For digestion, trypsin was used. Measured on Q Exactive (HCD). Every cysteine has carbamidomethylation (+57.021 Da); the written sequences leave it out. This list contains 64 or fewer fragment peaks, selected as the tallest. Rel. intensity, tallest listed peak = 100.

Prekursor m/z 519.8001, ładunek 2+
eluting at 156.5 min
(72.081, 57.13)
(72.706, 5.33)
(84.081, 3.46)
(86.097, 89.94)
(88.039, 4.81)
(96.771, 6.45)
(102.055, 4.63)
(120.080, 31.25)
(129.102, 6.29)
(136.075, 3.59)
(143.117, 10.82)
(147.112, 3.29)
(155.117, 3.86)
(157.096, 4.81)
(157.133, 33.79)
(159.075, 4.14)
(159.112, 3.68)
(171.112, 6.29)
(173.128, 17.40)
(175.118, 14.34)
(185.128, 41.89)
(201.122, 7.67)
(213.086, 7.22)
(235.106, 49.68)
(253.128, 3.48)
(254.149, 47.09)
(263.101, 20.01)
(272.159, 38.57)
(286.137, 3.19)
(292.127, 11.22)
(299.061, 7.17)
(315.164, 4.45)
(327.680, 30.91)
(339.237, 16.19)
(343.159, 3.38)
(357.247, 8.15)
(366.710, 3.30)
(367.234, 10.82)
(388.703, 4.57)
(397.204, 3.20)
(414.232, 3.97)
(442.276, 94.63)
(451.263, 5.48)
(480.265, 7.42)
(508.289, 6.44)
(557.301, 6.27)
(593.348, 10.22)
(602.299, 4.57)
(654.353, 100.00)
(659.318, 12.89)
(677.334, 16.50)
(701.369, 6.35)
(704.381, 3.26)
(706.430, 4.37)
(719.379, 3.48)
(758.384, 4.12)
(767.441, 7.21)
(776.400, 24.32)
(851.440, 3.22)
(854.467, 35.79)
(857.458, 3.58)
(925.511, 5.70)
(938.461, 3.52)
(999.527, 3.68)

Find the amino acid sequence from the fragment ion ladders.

The uncharged mass of the precursor at m/z 519.8001 (2+) is 1037.586 Da.

The y series is read from the C-terminus and starts from water plus a proton (19.018):
y1 175.118: +156.100 = R
y 442.276: +267.158 = an unresolved gap
y 557.301: +115.025 = D
y 654.353: +97.052 = P
y 767.441: +113.088 = L/I
y 854.467: +87.026 = S
y 925.511: +71.044 = A
What remains between the final y ion and the whole peptide (MH+)? 113.08 = L/I

Stepping through the b ions from the N-terminus, beginning from a proton (1.007):
b2 185.128: +184.121 = a gap, perhaps A + L/I
b3 272.159: +87.031 = S

These singly charged ions give only part of the sequence: LASLPD{267.158}R. Leu and Ile weigh the same, so both are written L.

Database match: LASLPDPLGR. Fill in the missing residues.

- PLG: calculated 267.158, observed 267.158
Calculated mass 1037.587 Da; observed 1037.586 Da.

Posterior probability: 0.99
What each peak is: 86.097 = immonium L/I | 88.039 = immonium D | 143.117 = int. LG-CO | 157.133 = a(2) | 159.075 = int. AS | 171.112 = int. LG | 173.128 = int. SL-CO | 175.118 = y(1) | 185.128 = b(2) | 201.122 = int. SL | 213.086 = int. PD | 254.149 = b(3)-H2O | 272.159 = b(3) | 327.680 = y(6)^2+ | 367.234 = b(4)-H2O | 442.276 = y(4) | 557.301 = y(5) | 654.353 = y(6) | 767.441 = y(7) | 854.467 = y(8) | 925.511 = y(9)